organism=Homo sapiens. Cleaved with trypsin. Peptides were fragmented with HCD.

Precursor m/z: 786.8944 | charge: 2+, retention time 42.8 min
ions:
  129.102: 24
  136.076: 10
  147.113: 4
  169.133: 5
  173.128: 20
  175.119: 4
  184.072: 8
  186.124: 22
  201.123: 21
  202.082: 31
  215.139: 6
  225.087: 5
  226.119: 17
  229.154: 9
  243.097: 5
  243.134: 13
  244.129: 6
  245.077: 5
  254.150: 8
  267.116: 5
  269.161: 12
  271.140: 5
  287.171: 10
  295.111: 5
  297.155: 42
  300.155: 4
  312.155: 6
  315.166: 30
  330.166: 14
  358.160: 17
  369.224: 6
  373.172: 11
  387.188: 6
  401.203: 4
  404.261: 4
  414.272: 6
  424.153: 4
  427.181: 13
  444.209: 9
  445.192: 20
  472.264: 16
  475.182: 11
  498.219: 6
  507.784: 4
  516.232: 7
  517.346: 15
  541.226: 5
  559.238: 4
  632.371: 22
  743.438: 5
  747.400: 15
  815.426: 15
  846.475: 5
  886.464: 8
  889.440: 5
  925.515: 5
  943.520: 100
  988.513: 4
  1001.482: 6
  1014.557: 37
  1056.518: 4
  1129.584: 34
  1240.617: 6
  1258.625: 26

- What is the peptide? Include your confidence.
  [+43.0058]-ASLEDAPVDDLTRK
Est. probability: 99%

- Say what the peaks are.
  943.520 -> y8; 297.155 -> b3-H2O; 1014.557 -> y9; 1129.584 -> y10; 202.082 -> b2; 315.166 -> b3; 1258.625 -> y11; 129.102 -> y1-H2O; 632.371 -> y5; 201.123 -> internal SL; 445.192 -> internal SLED; 173.128 -> internal SL-CO; 358.160 -> internal LED; 472.264 -> y8++; 517.346 -> y4; 747.400 -> y6; 330.166 -> internal SLE; 427.181 -> internal PVDD; 243.134 -> internal LE; 287.171 -> a3; 444.209 -> b4; 184.072 -> b2-H2O; 215.139 -> internal LT; 312.155 -> internal PVD; 1240.617 -> y11-H2O; 925.515 -> y8-H2O; 846.475 -> y7; 541.226 -> b5-H2O; 245.077 -> internal ED; 559.238 -> b5; 147.113 -> y1; 404.261 -> y3; 507.784 -> y9++

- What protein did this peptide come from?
  Zinc finger CCCH-type antiviral protein 1 (ZC3HAV1, Q7Z2W4), residues 283 to 296.

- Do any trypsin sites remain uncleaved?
  1 missed: after R13.